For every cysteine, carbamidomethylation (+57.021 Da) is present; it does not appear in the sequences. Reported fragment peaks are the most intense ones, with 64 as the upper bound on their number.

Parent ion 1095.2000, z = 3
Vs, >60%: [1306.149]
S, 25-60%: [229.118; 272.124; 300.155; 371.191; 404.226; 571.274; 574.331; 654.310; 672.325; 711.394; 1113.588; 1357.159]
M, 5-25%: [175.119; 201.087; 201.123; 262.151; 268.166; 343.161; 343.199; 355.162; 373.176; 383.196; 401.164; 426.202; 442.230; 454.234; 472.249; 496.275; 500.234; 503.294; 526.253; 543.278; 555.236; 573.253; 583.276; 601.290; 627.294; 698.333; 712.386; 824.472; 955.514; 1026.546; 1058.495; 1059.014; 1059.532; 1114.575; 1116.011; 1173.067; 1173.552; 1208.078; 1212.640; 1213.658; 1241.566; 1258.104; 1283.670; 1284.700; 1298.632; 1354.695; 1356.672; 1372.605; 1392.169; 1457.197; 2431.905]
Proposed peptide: VEAAEATPVALDSDTSGAENAAVSAMLHAVAASR at M+1 (good)
Elemental formula: C136H224N40O52S | Protein match: Coiled-coil domain-containing protein 97 (CCDC97, Q96F63) | Protein positions: 41-74 | Neutral mass: 3282.578 Da (M+1 peak)
Ions assigned:
mz,ion
175.119,y1
201.087,internal EA
201.123,a2
229.118,b2
262.151,y2
268.166,internal PVA
272.124,internal EAA
300.155,b3
343.161,internal AAEA
343.199,a4
371.191,b4
401.164,internal EAAE
404.226,y4
496.275,internal PVALD
500.234,b5
503.294,y5
543.278,a6
571.274,b6
574.331,y6
654.310,b7-H2O
672.325,b7
711.394,y7
824.472,y8
955.514,y9
1026.546,y10
1058.495,y22^2
1113.588,y11
1116.011,y23^2
1208.078,y25^2
1212.640,y12
1283.670,y13
1306.149,y27^2
1356.672,y28^2
1392.169,y29^2

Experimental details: Organism of origin: Homo sapiens. Recorded for this sample: strain: MCF7; material: cell line. Protease for the digest: trypsin. Peptide fragmentation: HCD.